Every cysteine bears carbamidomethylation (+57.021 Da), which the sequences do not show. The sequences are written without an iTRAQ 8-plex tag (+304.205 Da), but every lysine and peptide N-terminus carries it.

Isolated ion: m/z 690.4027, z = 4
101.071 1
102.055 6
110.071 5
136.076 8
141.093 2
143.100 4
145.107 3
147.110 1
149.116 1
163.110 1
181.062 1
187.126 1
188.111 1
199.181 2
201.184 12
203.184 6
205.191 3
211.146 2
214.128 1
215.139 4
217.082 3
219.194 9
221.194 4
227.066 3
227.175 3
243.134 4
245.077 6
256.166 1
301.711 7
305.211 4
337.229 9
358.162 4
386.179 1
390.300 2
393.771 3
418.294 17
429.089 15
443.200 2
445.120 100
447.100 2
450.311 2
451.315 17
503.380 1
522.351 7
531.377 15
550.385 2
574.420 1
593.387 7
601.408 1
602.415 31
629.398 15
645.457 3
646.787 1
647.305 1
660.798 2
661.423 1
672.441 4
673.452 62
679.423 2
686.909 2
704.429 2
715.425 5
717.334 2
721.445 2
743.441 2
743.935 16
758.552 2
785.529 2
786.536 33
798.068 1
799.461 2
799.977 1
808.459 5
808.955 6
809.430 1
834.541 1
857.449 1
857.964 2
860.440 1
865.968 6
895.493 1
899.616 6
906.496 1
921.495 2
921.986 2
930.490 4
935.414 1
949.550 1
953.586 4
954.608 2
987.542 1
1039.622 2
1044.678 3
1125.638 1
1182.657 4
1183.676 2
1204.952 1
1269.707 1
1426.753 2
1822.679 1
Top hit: LLAALLEDEGGN(+0.98)GRPLLQAAK, probability 0.99
Modifications: deamidation on N12
Elemental formula: C108[13C]14H208N32[15N]2O37
Calculated mass: 2757.5850 Da
Precursor mass error: -1.2 ppm
Matched intensity: 56%
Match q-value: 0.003
Neutral mass: 2757.582 Da
Explained peaks: y1 = 451.315; y2 = 522.351; y3 = 593.387; y4 = 721.445; y5 = 834.541; y7 = 1044.678; y9++ = 629.398; y10++ = 686.909; y11++ = 715.425; y12++ = 743.935; y13++ = 808.459; y14++ = 865.968; y15++ = 930.490; b1 = 418.294; b2 = 531.377; b3 = 602.415; b4 = 673.452; b5 = 786.536; b6 = 899.616; b14++ = 857.964; b15++ = 906.496; y4-NH3 = 704.429; y13-H2O++ = 799.461; y14-NH3++ = 857.449; y15-H2O++ = 921.495; y15-NH3++ = 921.986; a1 = 390.300; a2 = 503.380; a3 = 574.420; a4 = 645.457; a5 = 758.552; LL-CO internal = 199.181; PL internal = 211.146; GR internal = 214.128; LE-CO internal = 215.139; ED-CO internal = 217.082; ED-H2O internal = 227.066; LL internal = 227.175; LE internal = 243.134; ED internal = 245.077; LAA internal = 256.166; LED internal = 358.162; GN(+0.98)GR internal = 386.179; immonium Q = 101.071; immonium E = 102.055; whole tag = 305.211; y13++ isotope = 808.955

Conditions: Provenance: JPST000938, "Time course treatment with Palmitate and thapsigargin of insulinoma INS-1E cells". The sample was sourced from Rattus rattus. The peptides come from proteins digested with trypsin. Precursors were fragmented using HCD; instrument: LTQ Orbitrap Velos.